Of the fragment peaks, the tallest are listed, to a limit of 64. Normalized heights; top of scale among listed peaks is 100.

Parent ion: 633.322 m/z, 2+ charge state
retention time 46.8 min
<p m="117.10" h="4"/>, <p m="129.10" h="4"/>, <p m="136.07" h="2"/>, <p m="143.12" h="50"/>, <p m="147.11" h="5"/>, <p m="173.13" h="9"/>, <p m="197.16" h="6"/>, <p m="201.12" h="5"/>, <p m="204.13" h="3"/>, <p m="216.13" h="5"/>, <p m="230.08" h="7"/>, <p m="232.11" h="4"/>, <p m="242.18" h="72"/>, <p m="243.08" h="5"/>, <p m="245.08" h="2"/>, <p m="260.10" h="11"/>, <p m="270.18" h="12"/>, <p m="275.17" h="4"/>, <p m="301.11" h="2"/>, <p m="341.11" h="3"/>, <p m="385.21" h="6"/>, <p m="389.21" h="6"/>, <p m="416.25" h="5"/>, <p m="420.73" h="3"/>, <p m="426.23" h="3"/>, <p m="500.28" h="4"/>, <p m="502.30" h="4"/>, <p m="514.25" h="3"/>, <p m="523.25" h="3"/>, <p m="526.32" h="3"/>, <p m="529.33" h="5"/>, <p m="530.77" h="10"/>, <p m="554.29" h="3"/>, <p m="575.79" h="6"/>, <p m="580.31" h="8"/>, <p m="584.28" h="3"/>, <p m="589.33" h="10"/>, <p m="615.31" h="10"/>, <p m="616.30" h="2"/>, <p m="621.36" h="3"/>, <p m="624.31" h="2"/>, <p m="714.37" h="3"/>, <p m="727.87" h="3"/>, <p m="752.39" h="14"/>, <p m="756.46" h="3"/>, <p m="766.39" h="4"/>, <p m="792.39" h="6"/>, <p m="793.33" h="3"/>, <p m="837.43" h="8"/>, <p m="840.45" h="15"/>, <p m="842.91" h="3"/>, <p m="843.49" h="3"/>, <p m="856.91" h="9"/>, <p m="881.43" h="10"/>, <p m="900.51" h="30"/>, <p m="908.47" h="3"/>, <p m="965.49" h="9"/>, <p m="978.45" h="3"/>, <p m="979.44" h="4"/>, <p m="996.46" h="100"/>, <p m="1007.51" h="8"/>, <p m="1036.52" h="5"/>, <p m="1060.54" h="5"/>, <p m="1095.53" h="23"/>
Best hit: (cam)-LVDEYSLNAGK, likely, 80%
Ion assignments: 129.10 [y1-H2O], 136.07 [Imm-Y], 143.12 [a1], 147.11 [y1], 173.13 [int(SL-CO)], 201.12 [int(SL)], 204.13 [y2], 242.18 [a2], 245.08 [int(DE)], 270.18 [b2], 275.17 [y3], 385.21 [b3], 389.21 [y4], 502.30 [y5], 514.25 [b4], 589.33 [y6], 752.39 [y7], 881.43 [y8], 978.45 [y9-H2O], 979.44 [y9-NH3], 996.46 [y9], 1095.53 [y10]

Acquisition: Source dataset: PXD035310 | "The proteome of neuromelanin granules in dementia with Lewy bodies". Organism of origin: Homo sapiens. enzyme=trypsin. The peptide ions were fragmented by HCD; the mass spectrometer was Orbitrap Fusion Lumos.